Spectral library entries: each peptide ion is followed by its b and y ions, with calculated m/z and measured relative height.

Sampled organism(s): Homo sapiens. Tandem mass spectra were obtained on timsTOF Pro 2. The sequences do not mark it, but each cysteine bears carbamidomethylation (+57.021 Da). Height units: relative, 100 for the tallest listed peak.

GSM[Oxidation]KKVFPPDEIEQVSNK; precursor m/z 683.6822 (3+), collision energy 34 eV
261.156 89 y2
473.746 70 y8^2+
552.281 100 b10^2+
704.357 46 y6
737.866 48 b13^2+
794.423 88 b7
817.441 83 y7
894.945 78 b16^2+
946.484 32 y8
1232.598 58 b11

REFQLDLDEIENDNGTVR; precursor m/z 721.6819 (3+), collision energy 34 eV
561.278 30 b4
751.860 54 b12^2+
775.369 54 y7
789.389 83 b6
809.373 71 b13^2+
902.473 69 b7
904.412 69 y8
1017.496 56 y9
1017.500 100 b8
1146.539 62 y10
1146.543 45 b9

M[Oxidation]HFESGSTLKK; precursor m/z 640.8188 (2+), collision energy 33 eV
285.102 64 b2
432.170 74 b3
633.393 97 y6
648.245 61 b5
720.425 100 y7
849.468 45 y8
893.346 86 b8
996.536 85 y9
1006.430 45 b9
1133.595 71 y10

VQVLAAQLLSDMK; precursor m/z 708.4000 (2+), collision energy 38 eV
228.134 40 b2
278.153 32 y2
327.203 55 b3
393.180 33 y3
440.287 32 b4
480.212 50 y4
511.324 92 b5
582.361 34 b6
593.296 63 y5
706.380 34 y6
710.420 31 b7
823.504 40 b8
834.439 70 y7
905.476 100 y8
936.588 30 b9
976.513 90 y9
1089.597 48 y10
1188.666 68 y11
1316.724 17 y12

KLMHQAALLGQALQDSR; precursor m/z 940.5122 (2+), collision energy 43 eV
262.151 77 y2
689.358 42 y6
709.381 37 b6
874.438 60 y8
893.503 100 b8
1507.798 29 y14

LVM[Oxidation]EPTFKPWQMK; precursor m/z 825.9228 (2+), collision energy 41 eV
360.195 89 b3
406.212 56 y3
489.238 63 b4
687.338 44 b6
689.344 100 y5
817.439 51 y6
834.407 63 b7
962.502 57 b8
964.507 15 y7
1065.555 76 y8
1162.608 44 y9
1291.650 54 y10
1438.686 28 y11

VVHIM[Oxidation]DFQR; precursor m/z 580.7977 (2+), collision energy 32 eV
449.287 44 b4
450.246 60 y3
565.273 71 y4
711.349 46 b6
712.308 38 y5
825.392 100 y6
858.418 51 b7
962.451 66 y7
986.476 51 b8
1061.520 75 y8

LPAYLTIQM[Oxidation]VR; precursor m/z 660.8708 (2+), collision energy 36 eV
282.181 31 b3
421.223 67 y3
445.245 100 b4
549.281 47 y4
558.329 33 b5
659.376 20 b6
662.365 44 y5
763.413 81 y6
876.497 66 y7
1039.560 33 y8
1110.598 55 y9
1207.650 51 y10

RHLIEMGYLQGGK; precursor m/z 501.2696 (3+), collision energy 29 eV
260.671 90 b4^2+
294.167 25 b2
389.214 60 y4
407.251 62 b3
502.298 8 y5
520.335 69 b4
649.378 44 b5
665.362 42 y6
722.383 100 y7
780.419 31 b6
837.440 47 b7
853.424 34 y8
982.466 25 y9
1000.503 39 b8